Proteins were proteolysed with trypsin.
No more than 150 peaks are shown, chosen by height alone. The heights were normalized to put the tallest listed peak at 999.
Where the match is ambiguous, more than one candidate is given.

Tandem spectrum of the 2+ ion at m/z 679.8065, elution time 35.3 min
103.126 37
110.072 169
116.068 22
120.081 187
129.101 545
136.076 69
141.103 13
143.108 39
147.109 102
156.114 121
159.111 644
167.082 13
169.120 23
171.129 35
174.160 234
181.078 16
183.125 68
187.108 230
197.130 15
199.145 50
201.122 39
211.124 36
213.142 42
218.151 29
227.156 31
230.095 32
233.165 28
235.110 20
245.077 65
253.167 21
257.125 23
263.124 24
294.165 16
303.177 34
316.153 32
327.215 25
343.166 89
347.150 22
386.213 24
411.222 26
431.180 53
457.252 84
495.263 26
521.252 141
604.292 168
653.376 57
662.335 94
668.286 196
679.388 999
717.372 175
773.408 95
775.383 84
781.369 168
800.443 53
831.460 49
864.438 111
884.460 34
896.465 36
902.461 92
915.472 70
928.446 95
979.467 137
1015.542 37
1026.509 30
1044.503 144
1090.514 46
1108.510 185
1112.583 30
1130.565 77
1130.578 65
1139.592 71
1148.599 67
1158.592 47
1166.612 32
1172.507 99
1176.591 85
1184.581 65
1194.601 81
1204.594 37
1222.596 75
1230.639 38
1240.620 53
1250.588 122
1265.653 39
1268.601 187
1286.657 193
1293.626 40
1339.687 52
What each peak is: y(2)+ +QR at 303.177, y(4)+ +AM[+15.9949] at 521.252, y(5)+ +M[+15.9949] at 668.286, y(6)+ +L at 781.369, y(7)+ +F at 928.446, y(9)+ +ED at 1172.507, b(2)+ +SV at 187.108, b(3)+ +E at 316.153, b(4)+ +D at 431.180, y(3)-CH4SO+ at 386.213, y(4)-CH4SO+ at 457.252, y(5)-CH4SO+ at 604.292, y(6)-CH4SO+ at 717.372, y(7)-CH4SO+ at 864.438, y(8)-CH4SO+ at 979.467, y(9)-CH4SO+ at 1108.510, a(2)+ at 159.111, immonium F at 120.081
Leading candidate: SVEDFLM[+15.9949]AM[+15.9949]QR
Conf.: 0.99
Alternative assignments: none in contention
PTMs: oxidation on M7 and oxidation on M9 | Chemical formula: C56H91N15O20S2 | Order taken from the database: S1-V2, A8-M9, Q10-R11